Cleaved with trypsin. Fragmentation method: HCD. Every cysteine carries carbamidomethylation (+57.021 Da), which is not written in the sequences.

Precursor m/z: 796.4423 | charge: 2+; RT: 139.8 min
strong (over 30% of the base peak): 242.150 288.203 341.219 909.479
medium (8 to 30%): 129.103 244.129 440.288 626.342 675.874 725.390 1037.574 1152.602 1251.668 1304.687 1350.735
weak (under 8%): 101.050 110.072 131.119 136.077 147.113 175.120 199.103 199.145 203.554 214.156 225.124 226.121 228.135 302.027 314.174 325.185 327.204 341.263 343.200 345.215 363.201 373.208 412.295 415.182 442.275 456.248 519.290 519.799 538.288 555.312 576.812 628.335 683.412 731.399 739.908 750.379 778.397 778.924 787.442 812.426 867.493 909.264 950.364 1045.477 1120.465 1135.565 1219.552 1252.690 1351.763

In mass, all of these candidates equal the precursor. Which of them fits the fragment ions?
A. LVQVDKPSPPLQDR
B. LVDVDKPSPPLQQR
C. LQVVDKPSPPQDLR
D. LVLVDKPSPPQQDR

LQVVDKPSPPQDLR, option C. Matched b and y ion counts: 17 for A, 2 for B, 22 for C and 2 for D.

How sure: 0.99
Peak labels: 175.120 (y1), 199.145 (internal VV), 214.156 (a2), 225.124 (b2-NH3), 226.121 (internal PQ), 228.135 (internal QV), 242.150 (b2), 244.129 (internal DK), 288.203 (y2), 314.174 (internal VVD), 327.204 (internal QVV), 341.219 (b3), 343.200 (internal VDK), 412.295 (a4), 440.288 (b4), 519.290 (y9++), 538.288 (b5-NH3), 555.312 (b5), 576.812 (y10++), 626.342 (y11++), 628.335 (y5), 675.874 (y12++), 683.412 (b6), 725.390 (y6), 739.908 (y13++), 787.442 (precursor-H2O++), 812.426 (y7), 867.493 (b8), 909.479 (y8), 1037.574 (y9), 1135.565 (y10-NH3), 1152.602 (y10), 1251.668 (y11), 1304.687 (b12), 1350.735 (y12)